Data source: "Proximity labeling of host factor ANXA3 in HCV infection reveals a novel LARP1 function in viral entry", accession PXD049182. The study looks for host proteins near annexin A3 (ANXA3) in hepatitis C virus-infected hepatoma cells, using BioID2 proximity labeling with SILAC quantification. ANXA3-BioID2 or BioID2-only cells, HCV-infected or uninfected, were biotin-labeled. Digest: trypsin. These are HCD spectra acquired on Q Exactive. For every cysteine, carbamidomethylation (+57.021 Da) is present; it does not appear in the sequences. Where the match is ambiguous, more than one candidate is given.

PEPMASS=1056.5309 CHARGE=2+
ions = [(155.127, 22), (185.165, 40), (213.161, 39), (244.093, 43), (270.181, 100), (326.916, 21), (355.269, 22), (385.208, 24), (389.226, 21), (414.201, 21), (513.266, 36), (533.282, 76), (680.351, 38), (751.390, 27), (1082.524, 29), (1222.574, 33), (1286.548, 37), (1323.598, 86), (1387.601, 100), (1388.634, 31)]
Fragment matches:
  155.127 y1
  185.165 a2
  213.161 b2
  244.093 int. DQ
  270.181 b3
  385.208 int. VGLD
  389.226 y3
  414.201 int. GLDQ
  533.282 y5
  680.351 y6
  751.390 y7
  1082.524 y10
Proposed peptide: IVGLDQVTGM(+15.99)TETAFGSAYK(+8.01)
P(correct): 90%
Calculated monoisotopic mass: 2111.0336 Da | Mass error: +6.4 ppm | Intensity explained: 57% | Backbone bonds with an ion: 8 of 19 | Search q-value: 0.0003 | Protein match: Myosin-10 (MYH10, P35580) | Order taken from the database: I1-V2, L4-M10, T11-T13, G16-S17, A18-Y19